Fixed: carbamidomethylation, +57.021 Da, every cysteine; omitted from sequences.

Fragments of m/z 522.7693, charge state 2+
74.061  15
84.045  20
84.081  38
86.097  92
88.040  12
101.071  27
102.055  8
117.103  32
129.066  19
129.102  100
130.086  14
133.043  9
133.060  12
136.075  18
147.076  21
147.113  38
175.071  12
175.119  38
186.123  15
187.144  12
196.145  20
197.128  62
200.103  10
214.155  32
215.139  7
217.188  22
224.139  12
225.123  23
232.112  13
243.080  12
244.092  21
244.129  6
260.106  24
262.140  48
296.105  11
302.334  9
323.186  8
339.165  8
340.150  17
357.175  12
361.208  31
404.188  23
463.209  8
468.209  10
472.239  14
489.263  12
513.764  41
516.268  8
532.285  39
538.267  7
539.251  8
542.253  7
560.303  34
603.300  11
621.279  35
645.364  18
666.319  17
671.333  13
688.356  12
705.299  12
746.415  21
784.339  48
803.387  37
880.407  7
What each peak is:
  147.113 y1 +K
  262.140 y2 +D
  361.208 y3 +V
  489.263 y4 +Q
  560.303 y5 +A
  688.356 y6 +Q
  803.387 y7 +D
  357.175 b3 +QLD
  129.102 y1-H2O
  130.086 y1-NH3
  244.129 y2-H2O
  472.239 y4-NH3
  671.333 y6-NH3
  224.139 b2-H2O
  225.123 b2-NH3
  339.165 b3-H2O
  340.150 b3-NH3
  468.209 b4-NH3
  538.267 b5-H2O
  539.251 b5-NH3
  666.319 b6-H2O
  880.407 b8-H2O
  101.071 a1
  214.155 a2
  513.764 parent-H2O^2
  200.103 int QA
  244.092 int DQ
  84.045 immonium Q-NH3
  84.081 immonium K-NH3
  86.097 immonium L/I
  88.040 immonium D
Candidate sequences:
* QLDQAQVDK (almost certain)
Error: -0.7 ppm
Explained intensity: 55%
Cleavages seen: 7 of 8
Organism: Giardia duodenalis
Residues the ladder does not order: Q1-L2
Looks chimeric with: SSGKEESITIKNDR (3+), giving b2 175.071, y1 175.119, y3 404.188, y4 532.285, y5 645.364, b7 705.299, y6 746.415

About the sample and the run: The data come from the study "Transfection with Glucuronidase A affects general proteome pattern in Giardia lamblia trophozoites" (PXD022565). Derived from Giardia duodenalis assemblage B. Sample details: strain: WBC6; material: trophozoites; genotype: wild type (untransfected); medium: modified TYI-S-33. Protein digestion was performed with trypsin. Recorded with HCD fragmentation (instrument: Q Exactive HF).